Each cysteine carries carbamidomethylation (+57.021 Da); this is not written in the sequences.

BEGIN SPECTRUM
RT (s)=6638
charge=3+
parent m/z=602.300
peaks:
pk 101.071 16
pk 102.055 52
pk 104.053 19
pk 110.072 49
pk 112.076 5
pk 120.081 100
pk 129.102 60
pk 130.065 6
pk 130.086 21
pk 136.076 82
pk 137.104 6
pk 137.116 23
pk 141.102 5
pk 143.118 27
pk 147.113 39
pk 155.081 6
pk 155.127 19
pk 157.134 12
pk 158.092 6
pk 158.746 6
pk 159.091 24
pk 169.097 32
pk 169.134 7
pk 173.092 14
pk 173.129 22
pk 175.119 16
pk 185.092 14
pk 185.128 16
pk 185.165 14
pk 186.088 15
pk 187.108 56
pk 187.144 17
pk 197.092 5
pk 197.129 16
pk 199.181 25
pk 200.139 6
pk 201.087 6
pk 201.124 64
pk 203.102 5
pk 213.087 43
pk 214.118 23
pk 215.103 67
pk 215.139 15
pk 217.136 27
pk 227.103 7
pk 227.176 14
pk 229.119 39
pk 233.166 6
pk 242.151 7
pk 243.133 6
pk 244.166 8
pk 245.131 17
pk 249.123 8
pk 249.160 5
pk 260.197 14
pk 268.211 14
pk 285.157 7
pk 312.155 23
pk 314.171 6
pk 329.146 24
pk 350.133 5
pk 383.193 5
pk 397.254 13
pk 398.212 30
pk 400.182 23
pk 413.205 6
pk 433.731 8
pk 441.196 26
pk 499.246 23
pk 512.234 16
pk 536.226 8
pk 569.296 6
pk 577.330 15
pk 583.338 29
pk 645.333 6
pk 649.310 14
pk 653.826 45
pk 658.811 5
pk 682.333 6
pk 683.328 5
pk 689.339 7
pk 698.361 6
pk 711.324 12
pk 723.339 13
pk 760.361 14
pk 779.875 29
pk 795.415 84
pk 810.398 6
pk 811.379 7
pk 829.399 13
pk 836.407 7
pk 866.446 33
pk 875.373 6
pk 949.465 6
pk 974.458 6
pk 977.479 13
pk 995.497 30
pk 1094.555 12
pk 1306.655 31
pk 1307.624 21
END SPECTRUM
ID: VDVNAPDVQ[Deamidated]APDWHLK
Probability: 99%
Runners-up: n/a
Share of listed intensity explained: 44%
Bonds covered: 13 of 15
Organism: Homo sapiens
Observed mass: 1803.878 Da
Fragment ions: 110.072 imm. H, 129.102 y1-H2O, 130.086 y1-NH3, 147.113 y1, 159.091 imm. W, 187.108 a2, 197.092 b2-H2O, 215.103 b2, 260.197 y2, 285.157 int VNA, 312.155 int PDV, 314.171 b3, 329.146 int DVN, 383.193 int APDV, 397.254 y3, 398.212 y6++, 400.182 int DVNA, 433.731 y7++, 441.196 int PDVQ[Deamidated], 499.246 b5, 512.234 int PDVQ[Deamidated]A, 536.226 int PDWH, 583.338 y4, 649.310 int PDWHL, 653.826 y11++, 689.339 y12++, 698.361 y5, 711.324 b7, 795.415 y6, 810.398 b8, 866.446 y7, 977.479 y8-H2O, 995.497 y8, 1094.555 y9, 1306.655 y11

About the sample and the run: This one is from Homo sapiens. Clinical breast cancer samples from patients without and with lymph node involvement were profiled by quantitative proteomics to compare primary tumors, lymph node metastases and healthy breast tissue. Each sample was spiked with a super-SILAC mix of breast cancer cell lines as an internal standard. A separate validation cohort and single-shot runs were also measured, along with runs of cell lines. Peptides were generated by digestion with trypsin. The data were collected using HCD fragmentation.